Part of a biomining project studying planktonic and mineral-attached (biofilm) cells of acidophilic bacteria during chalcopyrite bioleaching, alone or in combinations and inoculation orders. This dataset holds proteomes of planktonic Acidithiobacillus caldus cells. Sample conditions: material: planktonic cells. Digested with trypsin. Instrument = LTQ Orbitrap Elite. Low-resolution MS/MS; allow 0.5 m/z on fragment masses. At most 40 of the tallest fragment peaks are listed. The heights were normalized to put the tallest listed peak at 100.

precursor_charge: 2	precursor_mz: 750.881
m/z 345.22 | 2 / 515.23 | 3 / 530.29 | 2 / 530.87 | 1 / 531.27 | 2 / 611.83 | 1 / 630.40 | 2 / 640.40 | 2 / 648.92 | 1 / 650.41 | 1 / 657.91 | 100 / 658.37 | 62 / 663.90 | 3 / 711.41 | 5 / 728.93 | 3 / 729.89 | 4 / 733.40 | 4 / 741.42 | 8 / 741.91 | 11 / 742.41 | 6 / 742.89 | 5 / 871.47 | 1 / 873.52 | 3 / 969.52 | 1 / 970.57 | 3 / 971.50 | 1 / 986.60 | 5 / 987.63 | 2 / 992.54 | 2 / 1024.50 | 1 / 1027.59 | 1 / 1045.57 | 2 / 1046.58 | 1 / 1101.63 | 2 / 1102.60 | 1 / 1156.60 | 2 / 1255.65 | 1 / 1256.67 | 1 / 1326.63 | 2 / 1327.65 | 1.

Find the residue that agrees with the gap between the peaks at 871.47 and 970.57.
The gap equals 99.10 and corresponds to valine (V), which has a residue mass of 99.07.

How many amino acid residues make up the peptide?
Residue count: 14.

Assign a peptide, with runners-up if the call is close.
ADGRDLGWVGEVAR, probability 99%

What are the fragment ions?
ion	m/z
y12^2+	657.91
p-H2O^2+	741.91
y9	986.60
y8	873.52
b9	970.57
b13^2+	663.90
b5	515.23
y10	1101.63
y9 13C	987.63
b11	1156.60
y6	630.40
b8	871.47
y10 13C	1102.60
b10	1027.59
b12	1255.65
b12 13C	1256.67
b9 13C	971.50